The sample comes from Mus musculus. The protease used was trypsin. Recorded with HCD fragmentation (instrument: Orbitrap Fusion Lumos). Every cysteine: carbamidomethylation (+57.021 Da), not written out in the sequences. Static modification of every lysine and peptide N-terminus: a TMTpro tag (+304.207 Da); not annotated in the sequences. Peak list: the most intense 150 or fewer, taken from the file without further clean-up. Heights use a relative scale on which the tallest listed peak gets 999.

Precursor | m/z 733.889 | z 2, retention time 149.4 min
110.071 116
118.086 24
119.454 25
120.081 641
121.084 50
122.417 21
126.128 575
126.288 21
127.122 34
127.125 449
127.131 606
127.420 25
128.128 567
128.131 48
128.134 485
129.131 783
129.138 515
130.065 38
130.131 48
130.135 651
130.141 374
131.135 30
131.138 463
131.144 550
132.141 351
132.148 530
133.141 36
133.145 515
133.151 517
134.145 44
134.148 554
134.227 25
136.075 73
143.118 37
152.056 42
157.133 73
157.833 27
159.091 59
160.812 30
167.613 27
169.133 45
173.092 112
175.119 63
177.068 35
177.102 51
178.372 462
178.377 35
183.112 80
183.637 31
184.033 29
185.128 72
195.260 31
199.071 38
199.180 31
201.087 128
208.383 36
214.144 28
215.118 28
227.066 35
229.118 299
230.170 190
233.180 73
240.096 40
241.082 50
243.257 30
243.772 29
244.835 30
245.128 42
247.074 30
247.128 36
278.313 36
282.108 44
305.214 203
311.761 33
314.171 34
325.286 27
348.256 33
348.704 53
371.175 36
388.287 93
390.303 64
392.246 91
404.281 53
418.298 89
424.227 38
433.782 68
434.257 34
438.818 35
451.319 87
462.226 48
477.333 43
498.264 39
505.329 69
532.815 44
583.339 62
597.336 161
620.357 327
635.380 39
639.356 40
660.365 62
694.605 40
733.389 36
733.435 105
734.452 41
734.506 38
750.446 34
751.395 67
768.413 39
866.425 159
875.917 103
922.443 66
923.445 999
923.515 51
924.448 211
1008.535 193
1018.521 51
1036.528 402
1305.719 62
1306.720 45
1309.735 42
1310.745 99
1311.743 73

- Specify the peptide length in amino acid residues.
  Peptide length = 11 residues.

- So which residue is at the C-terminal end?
  Valine, written V.

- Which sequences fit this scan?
  #1 SLDMDGIIAEV - 0.99

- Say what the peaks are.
  118.09 is y1, 247.13 is y2, 392.25 is b1, 505.33 is b2, 620.36 is b3, 751.40 is b4, 866.43 is b5, 923.45 is b6, 1036.53 is b7, 229.12 is y2-H2O, 583.34 is y6-H2O, 1018.52 is b7-H2O, 477.33 is a2, 1008.54 is a7, 314.17 is int. IAE, 305.21 is tag ion, 126.13 is reporter ion, 127.12 is reporter ion, 127.13 is reporter ion, 127.13 is reporter ion, 128.13 is reporter ion, 128.13 is reporter ion, 128.13 is reporter ion, 129.13 is reporter ion, 129.14 is reporter ion, 130.13 is reporter ion, 130.14 is reporter ion, 130.14 is reporter ion, 131.14 is reporter ion, 131.14 is reporter ion, 131.14 is reporter ion, 132.14 is reporter ion, 132.15 is reporter ion, 133.14 is reporter ion, 133.15 is reporter ion, 133.15 is reporter ion, 134.15 is reporter ion, 134.15 is reporter ion, 924.45 is b6 iso1

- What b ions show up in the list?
  b1, b2, b3, b4, b5, b6 and b7.

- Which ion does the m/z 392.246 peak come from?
  It is b1 at m/z 392.246: the first residue (S), charge 1+.

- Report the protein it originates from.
  Keratin, type II cytoskeletal 8 (Krt8, P11679), residues 259 to 269.